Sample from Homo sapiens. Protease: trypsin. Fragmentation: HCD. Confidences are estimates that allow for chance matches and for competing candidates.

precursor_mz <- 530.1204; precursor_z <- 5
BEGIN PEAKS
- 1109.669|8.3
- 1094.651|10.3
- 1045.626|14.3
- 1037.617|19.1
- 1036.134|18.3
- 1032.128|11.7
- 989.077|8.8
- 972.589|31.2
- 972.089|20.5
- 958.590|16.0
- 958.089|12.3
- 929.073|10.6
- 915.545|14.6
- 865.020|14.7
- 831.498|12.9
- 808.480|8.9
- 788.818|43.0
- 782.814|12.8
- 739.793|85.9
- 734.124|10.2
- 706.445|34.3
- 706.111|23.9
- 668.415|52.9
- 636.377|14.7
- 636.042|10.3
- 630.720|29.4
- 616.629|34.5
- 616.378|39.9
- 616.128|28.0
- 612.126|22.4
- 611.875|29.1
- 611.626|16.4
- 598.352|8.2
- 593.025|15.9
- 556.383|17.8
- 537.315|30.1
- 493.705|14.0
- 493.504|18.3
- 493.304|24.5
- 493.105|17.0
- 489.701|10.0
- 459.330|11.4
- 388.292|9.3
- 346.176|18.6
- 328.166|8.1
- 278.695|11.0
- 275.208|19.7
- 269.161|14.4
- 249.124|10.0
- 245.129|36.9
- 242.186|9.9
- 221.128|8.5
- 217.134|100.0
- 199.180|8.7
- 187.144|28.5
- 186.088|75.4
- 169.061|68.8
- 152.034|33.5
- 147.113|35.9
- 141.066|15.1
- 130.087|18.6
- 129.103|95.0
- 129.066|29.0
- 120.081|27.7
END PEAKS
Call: GQPFTIILYFRAPVRAFLPALKK (99%)
Modifications: none | Precursor mass error: +3.1 ppm | Explained intensity: 49% | Bond coverage: 12 of 22 | Taxon: Homo sapiens | Order not shown by the fragments: G1-Q2, Y9-L18
Fragment matches: imm. F (120.081) | y1-18 (129.103) | y1-17 (130.087) | y1 (147.113) | b2-17 (169.061) | b2 (186.088) | y2 (275.208) | y5^2 (278.695) | PFT-18 internal (328.166) | PFT internal (346.176) | y3 (388.292) | y4 (459.330) | y21^5 (493.105) | y21^5 13C (493.304) | y21^5 13C2 (493.504) | y21^5 13C3 (493.705) | y5 (556.383) | y15^3 (593.025) | y16^3 (630.720) | y17^3 (668.415) | y18^3 (706.111) | y18^3 13C (706.445) | y19^3 (739.793) | y20^3 (788.818)